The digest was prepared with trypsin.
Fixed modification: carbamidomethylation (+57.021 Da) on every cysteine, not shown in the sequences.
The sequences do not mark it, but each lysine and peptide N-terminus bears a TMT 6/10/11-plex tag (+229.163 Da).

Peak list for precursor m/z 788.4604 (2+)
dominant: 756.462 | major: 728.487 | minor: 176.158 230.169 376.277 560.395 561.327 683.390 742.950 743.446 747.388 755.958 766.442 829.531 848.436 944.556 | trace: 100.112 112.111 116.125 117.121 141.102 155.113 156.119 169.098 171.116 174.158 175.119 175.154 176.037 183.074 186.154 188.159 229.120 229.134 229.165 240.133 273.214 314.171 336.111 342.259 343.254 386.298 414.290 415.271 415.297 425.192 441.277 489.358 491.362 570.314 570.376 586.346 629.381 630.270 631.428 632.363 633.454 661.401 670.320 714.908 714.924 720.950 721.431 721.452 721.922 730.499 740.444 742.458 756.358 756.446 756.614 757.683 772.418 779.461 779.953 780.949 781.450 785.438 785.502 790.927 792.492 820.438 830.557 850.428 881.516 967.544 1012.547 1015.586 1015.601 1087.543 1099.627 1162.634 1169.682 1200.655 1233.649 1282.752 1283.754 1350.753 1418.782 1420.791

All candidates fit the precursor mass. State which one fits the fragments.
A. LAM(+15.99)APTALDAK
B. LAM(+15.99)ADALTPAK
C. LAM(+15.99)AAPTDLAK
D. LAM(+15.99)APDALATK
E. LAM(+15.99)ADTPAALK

Selected: E, LAM(+15.99)ADTPAALK.

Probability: 99%
Peak identities:
| m/z | ion |
|---|---|
| 230.17 | intact tag |
| 240.13 | internal PAA |
| 343.25 | b1 |
| 376.28 | y1 |
| 386.30 | a2 |
| 414.29 | b2 |
| 415.27 | y6^2 |
| 489.36 | y2 |
| 560.40 | y3 |
| 561.33 | b3 |
| 631.43 | y4 |
| 632.36 | b4 |
| 683.39 | b5-CH4SO |
| 728.49 | y5 |
| 747.39 | b5 |
| 756.46 | precursor-CH4SO^2 |
| 779.46 | precursor-H2O^2 |
| 779.95 | precursor-NH3^2 |
| 820.44 | a6 |
| 829.53 | y6 |
| 848.44 | b6 |
| 944.56 | y7 |
| 1015.60 | y8 |
| 1162.63 | y9 |
| 1200.66 | b10 |